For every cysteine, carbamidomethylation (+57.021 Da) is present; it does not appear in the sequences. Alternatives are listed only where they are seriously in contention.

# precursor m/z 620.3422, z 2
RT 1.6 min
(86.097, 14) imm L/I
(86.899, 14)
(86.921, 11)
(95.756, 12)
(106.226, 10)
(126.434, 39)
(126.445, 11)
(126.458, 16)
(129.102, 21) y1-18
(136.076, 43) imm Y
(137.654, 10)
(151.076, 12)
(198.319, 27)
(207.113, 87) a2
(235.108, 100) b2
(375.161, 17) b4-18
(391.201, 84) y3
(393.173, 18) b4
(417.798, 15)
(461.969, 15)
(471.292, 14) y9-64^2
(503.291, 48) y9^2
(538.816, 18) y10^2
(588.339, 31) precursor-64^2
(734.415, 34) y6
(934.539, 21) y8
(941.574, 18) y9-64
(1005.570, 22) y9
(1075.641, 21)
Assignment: YAASISKKPM[Oxidation]K
Confidence: 0.99
Modifications: oxidation on M10
Molecular formula: C55H94N14O16S
Calculated mass: 1238.6693 Da
Bond coverage: 6 of 10
From protein: 5-methyltetrahydropteroyltriglutamate--homocysteine S-methyltransferase (SMACR_05345, A0A8S8ZWH3)

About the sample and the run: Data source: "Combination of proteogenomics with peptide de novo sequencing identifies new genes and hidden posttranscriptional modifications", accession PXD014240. The origin of the sample is Sordaria macrospora. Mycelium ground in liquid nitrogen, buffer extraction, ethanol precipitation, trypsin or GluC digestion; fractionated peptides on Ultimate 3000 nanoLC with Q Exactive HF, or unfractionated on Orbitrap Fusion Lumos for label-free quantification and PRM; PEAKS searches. The protease used was trypsin.